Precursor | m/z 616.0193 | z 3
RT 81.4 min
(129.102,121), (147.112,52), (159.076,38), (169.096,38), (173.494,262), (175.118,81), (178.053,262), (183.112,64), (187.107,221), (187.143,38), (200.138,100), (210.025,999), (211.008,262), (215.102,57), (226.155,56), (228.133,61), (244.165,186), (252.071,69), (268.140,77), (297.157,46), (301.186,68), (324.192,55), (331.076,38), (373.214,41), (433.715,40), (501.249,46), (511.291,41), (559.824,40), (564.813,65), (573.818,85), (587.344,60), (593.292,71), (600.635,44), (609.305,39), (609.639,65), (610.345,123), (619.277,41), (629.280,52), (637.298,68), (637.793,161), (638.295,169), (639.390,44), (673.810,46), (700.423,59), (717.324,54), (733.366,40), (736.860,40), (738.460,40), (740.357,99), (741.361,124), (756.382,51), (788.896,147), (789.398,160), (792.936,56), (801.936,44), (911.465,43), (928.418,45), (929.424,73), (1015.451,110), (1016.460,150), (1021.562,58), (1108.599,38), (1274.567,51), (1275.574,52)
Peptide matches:
1. KPAQTLVSPSHLLTEPK	secure, 99%
PTMs: none; Formula: C83H140N22O25; Theoretical neutral mass: 1845.0360 Da; Share of listed intensity explained: 23%; Cleavages seen: 9 of 16; Protein: Coiled-coil and C2 domain-containing protein 1B (Cc2d1b, Q8BRN9); Position in protein: 495-511; Protein's organism: Mus musculus; Neutral mass: 1845.036 Da; Stretches of unproven order: K1-P2, A3-L6, P9-H11, L13-T14
Interpreted peaks:
mz,ion
129.10,y1-H2O
147.11,y1
187.11,y3^2+
226.16,b2
244.17,y2
297.16,internal PAQ
373.21,y3
511.29,y9^2+
564.81,b11-H2O^2+
573.82,b11^2+
587.34,y5
610.35,p-NH3^3+
639.39,b6
700.42,y6
738.46,b7
792.94,b15-H2O^2+
801.94,b15^2+
1021.56,y9
1108.60,y10

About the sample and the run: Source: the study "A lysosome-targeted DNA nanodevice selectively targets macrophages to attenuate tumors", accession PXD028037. The origin of the sample is Mus musculus. Protein digestion was performed with trypsin. How were the spectra acquired? On Orbitrap Fusion Lumos, using HCD.